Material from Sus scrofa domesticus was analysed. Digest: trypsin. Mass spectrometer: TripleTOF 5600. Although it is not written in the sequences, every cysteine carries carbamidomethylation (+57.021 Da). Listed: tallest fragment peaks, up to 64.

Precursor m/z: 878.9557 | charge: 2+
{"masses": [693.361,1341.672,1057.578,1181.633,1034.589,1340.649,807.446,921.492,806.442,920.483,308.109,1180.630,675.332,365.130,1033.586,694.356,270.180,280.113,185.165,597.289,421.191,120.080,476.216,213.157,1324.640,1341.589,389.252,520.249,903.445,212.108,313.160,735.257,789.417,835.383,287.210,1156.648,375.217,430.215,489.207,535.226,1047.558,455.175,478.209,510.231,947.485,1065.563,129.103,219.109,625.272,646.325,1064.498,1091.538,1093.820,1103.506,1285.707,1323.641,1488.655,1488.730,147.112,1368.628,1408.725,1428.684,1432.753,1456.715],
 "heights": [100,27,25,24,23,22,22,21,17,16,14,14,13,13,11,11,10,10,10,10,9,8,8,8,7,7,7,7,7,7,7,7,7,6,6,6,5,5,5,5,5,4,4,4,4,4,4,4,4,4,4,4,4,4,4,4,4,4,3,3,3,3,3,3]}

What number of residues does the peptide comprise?
The peptide has 15 residues.

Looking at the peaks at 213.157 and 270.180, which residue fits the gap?
The gap is 57.023, which matches glycine (G), residue mass 57.021.

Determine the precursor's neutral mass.
Using (m/z − 1.00728) × 2, the mass is 1755.897 Da.

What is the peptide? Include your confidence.
VLGFCFLNLPNTYAK (prob. 99%)

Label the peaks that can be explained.
120.08 is imm. F, 129.10 is y1-H2O, 147.11 is y1, 185.17 is a2, 213.16 is b2, 270.18 is b3, 421.19 is int(CFL), 455.18 is int(FCF), 478.21 is int(LGFC), 693.36 is y6, 789.42 is y7-NH3, 806.44 is y7, 903.45 is y8-NH3, 920.48 is y8, 1033.59 is y9, 1180.63 is y10, 1323.64 is y11-NH3, 1340.65 is y11

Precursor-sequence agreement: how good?
The calculated value is m/z 878.9582, and the resulting error is -2.8 ppm.

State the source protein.
Sodium/potassium-transporting ATPase subunit alpha (ATP1A4, A0A344X2S4), residues 560 to 574.

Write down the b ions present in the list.
b2 and b3.